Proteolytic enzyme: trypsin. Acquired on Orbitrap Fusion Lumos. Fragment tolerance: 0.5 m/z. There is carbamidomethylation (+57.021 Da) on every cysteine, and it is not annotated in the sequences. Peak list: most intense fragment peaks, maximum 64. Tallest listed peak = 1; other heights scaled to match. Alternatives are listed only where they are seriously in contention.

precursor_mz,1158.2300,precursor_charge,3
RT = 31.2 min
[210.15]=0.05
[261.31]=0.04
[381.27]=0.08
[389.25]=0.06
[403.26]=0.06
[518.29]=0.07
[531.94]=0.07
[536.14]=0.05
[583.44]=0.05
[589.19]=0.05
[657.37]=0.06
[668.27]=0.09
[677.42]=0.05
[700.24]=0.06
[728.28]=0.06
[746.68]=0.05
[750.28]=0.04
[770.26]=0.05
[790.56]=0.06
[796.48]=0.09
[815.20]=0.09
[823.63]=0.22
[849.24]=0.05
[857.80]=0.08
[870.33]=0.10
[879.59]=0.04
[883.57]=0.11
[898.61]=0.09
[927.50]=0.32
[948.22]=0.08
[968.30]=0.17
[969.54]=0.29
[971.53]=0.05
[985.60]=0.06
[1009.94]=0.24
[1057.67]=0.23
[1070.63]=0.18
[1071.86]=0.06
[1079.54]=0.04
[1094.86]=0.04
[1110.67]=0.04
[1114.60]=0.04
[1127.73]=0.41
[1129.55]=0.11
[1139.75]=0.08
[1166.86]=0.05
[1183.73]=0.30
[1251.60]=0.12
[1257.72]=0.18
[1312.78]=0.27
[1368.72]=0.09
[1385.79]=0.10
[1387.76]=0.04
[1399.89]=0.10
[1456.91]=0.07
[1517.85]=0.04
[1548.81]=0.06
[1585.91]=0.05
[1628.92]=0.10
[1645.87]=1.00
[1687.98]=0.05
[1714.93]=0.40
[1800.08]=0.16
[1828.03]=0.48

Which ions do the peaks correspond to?
  381.27 y3
  668.27 y6
  796.48 y8
  883.57 y9
  1057.67 y11
  1257.72 y13
  1385.79 y14
  1548.81 y15
  1645.87 y16
  823.63 y16(2+)
  898.61 b8
  969.54 b9
  1070.63 b10
  1183.73 b11
  1312.78 b12
  1399.89 b13
  1456.91 b14
  1585.91 b15
  1714.93 b16
  1828.03 b17
  1110.67 y12-H2O
  1368.72 y14-NH3
  849.24 b16-H2O(2+)
  1628.92 y31-H2O(2+) or y16-NH3

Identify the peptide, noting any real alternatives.
VVTADRQQATIESGEEIPYQEASSSGATSVSFK
Confidence: 0.99
Other possibilities: -

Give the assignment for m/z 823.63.
Identity of m/z 823.63: y16(2+) - the last 16 residues (PYQEASSSGATSVSFK), charge 2+.

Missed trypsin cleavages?
Total missed: 1 (after R6).

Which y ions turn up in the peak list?
y3, y6, y8, y9, y11, y13, y14, y15 and y16.

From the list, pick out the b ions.
b8, b9, b10, b11, b12, b13, b14, b15, b16 and b17.